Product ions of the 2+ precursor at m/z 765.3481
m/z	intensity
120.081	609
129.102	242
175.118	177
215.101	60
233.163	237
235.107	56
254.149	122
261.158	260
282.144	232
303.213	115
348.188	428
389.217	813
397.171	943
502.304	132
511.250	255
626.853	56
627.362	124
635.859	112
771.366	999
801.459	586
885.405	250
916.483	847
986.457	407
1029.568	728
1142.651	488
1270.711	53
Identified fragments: 261.158: y2, 348.188: y3, 511.250: y4, 771.366: y6, 885.405: y7, 986.457: y8, 282.144: b3, 397.171: b4, 129.102: y1-H2O, 254.149: a3, 215.101: internal VD, 120.081: imm(F)
Interpretation: [-17.0265]-QAVDFTNPYYSNK
Reliability: 99%
Mods: cyclisation to pyroglutamate on the N-terminus; Formula: C70H96N16O23; Theoretical neutral mass: 1528.6834 Da; Mass error: -1.2 ppm; Explained intensity: 52%; From protein: L-arginine ABC transporter-periplasmic binding subunit (artJ, Q88R52); Observed mass: 1528.682 Da
Probably co-isolated: LFQLLDGQLAEKR [z=2] - 175.118: y1, 303.213: y2, 389.217: b3, 502.304: b4, 801.459: y7, 916.483: y8, 1029.568: y9, 1142.651: y10, 1270.711: y11

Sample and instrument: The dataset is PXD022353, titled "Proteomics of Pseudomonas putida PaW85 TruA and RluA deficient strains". This sample is of Pseudomonas putida KT2440 origin. Experimental condition: strain: PaW85 (KT2440 isogenic); material: whole cells; genotype: wild type; medium: M9 glucose + casamino acids; time: mid-log phase. Proteins were proteolysed with trypsin. MS/MS acquired on LTQ Orbitrap XL.